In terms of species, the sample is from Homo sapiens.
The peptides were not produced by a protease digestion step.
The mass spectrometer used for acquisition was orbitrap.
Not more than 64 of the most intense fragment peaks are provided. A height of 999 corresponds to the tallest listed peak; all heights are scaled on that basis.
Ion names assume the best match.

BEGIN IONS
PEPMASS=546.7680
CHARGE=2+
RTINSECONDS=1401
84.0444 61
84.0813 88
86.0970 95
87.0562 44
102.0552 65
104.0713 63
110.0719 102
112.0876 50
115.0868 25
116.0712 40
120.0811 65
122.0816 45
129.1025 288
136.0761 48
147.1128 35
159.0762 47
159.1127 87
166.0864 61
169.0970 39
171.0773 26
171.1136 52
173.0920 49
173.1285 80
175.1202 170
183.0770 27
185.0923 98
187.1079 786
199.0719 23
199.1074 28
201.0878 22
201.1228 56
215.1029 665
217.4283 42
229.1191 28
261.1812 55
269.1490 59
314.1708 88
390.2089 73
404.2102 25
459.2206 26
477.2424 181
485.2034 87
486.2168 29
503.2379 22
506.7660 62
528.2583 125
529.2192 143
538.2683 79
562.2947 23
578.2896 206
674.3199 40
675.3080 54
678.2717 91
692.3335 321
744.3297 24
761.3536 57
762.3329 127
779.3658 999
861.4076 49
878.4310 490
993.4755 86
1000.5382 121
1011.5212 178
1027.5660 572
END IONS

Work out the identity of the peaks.
- y_1, 175.1202
- y_4, 390.2089
- y_5, 477.2424
- y_6, 578.2896
- y_7, 692.3335
- y_8, 779.3658
- y_9, 878.4310
- b_2, 215.1029
- b_3, 314.1708
- y_7-18, 674.3199
- y_7-17, 675.3080
- y_8-18, 761.3536
- y_8-17, 762.3329
- y_9-17, 861.4076
- a_2, 187.1079
- internal SA, 159.0762
- imm. N, 87.0562
- imm. R-17, 112.0876

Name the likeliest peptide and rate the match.
* DVVSNTSGSAR (prob. 0.99)

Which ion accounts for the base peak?
The m/z 779.3658 peak is y_8, meaning the last 8 residues (SNTSGSAR), charge 1+.